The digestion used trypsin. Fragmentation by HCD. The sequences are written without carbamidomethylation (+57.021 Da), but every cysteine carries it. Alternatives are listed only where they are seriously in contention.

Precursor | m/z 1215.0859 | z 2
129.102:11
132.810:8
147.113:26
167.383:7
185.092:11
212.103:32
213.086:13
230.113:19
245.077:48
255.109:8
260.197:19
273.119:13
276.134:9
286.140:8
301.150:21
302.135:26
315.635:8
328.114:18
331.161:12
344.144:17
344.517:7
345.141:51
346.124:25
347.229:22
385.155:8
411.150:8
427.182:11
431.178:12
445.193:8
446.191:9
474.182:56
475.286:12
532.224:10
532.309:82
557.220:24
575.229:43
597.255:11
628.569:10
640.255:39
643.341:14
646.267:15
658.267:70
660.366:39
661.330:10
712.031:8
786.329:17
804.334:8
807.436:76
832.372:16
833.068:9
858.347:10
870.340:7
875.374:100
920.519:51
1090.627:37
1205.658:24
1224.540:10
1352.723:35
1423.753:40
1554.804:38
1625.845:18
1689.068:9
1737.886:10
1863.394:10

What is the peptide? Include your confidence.
* [+43.0058]-SVDETTQAMAFDGIIFQGQSLK 99%

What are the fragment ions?
| m/z | ion |
|---|---|
| 129.102 | y1-H2O |
| 147.113 | y1 |
| 212.103 | b2-H2O |
| 230.113 | b2 |
| 245.077 | DE internal |
| 255.109 | GQS-H2O internal |
| 260.197 | y2 |
| 273.119 | GQS internal |
| 276.134 | FQ internal |
| 286.140 | DGI internal |
| 301.150 | TQA internal |
| 328.114 | DET-H2O internal |
| 331.161 | TTQ internal |
| 344.144 | VDE internal |
| 345.141 | b3 |
| 346.124 | DET internal |
| 347.229 | y3 |
| 445.193 | VDET internal |
| 446.191 | a4 |
| 474.182 | b4 |
| 475.286 | y4 |
| 532.309 | y5 |
| 557.220 | b5-H2O |
| 575.229 | b5 |
| 643.341 | y6-NH3 |
| 658.267 | b6-H2O |
| 660.366 | y6 |
| 786.329 | b7-H2O |
| 804.334 | b7 |
| 807.436 | y7 |
| 858.347 | b8-NH3 |
| 875.374 | b8 |
| 920.519 | y8 |
| 1090.627 | y10 |
| 1205.658 | y11 |
| 1352.723 | y12 |
| 1423.753 | y13 |
| 1554.804 | y14 |
| 1625.845 | y15 |

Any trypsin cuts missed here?
Count: 0.

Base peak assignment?
What appears at m/z 875.374 is b8, namely the first 8 residues (SVDETTQA), charge 1+.